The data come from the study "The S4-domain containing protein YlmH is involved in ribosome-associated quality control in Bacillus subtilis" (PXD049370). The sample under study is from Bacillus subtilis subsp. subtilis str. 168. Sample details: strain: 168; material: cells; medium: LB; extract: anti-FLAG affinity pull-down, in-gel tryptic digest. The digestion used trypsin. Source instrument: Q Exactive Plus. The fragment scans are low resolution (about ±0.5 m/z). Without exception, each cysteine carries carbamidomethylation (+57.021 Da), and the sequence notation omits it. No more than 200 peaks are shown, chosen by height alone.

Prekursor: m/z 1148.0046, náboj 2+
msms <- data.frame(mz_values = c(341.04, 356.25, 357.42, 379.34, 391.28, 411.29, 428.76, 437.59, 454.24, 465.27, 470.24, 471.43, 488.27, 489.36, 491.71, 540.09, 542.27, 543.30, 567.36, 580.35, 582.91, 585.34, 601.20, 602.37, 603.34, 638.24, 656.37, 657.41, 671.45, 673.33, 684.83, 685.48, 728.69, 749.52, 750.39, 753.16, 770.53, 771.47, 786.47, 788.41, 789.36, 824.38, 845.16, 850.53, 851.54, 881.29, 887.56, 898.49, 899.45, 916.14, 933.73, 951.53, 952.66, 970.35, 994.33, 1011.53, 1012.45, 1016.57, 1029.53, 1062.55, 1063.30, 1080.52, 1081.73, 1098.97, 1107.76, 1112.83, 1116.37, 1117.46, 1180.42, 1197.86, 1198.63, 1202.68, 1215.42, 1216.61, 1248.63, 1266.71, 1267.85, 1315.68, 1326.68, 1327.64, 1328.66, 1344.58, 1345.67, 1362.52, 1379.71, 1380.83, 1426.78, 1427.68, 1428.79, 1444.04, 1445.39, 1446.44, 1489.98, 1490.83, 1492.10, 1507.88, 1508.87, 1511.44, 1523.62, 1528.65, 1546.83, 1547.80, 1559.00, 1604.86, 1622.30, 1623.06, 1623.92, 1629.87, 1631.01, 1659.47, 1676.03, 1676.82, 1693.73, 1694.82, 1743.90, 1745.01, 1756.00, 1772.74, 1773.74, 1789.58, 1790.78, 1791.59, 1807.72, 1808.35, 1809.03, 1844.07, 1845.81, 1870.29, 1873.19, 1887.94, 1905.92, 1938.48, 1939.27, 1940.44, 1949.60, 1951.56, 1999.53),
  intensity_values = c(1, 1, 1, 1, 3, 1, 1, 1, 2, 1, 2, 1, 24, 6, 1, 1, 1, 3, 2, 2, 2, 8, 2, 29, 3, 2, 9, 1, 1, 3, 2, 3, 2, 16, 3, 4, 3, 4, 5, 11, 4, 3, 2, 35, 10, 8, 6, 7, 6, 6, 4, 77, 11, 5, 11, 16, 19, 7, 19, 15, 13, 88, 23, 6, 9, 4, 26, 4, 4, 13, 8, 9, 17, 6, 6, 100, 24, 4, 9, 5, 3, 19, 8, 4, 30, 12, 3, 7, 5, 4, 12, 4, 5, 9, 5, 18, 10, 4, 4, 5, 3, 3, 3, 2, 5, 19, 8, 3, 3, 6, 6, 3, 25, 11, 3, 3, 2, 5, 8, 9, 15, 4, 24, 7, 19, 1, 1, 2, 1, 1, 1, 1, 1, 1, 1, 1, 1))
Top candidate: GLGEMNADQLWETTM[Oxidation]NPESR, 99%
Mods: oxidation on M15; Calculated monoisotopic mass: 2293.9943 Da; Intensity explained: 64%; Bond coverage: 9 of 19; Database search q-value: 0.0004; Protein: DNA topoisomerase 4 subunit B (parE, Q59192); Precursor neutral mass: 2293.995 Da; Residues the ladder does not order: G1-A7, M15-P17, E18-R20
Labelled peaks: y3 (391.28) | y6 (749.52) | y7 (850.53) | y8 (951.53) | y9 (1080.52) | y10 (1266.71) | y11 (1379.71) | y12 (1507.88) | b7 (673.33) | b8 (788.41) | b10 (1029.53) | b11 (1215.42) | b12 (1344.58) | b14 (1546.83) | y9-H2O (1062.55) | y10-H2O (1248.63) | y12-NH3 (1490.83) | b7-NH3 (656.37) | b8-H2O (770.53) | b8-NH3 (771.47) | b9-H2O (898.49) | b10-H2O (1011.53) | b10-NH3 (1012.45) | b12-H2O (1326.68) | b13-H2O (1427.68) | b14-H2O (1528.65) | y4 or b5 (488.27) | b6-NH3 or y5-NH3 (585.34) | y5 or b6 (602.37) | y14 or b15 (1693.73) | b16-NH3 or y15-NH3 (1790.78) | y15 or b16 (1807.72) | b7-NH3 M+1 (657.41) | y6 M+1 (750.39) | b8 M+1 (789.36) | y7 M+1 (851.54) | y8 M+1 (952.66) | b11 M+1 (1216.61) | y10 M+1 (1267.85) | b12 M+1 (1345.67) | y11 M+1 (1380.83) | y12 M+1 (1508.87) | b14 M+1 (1547.80)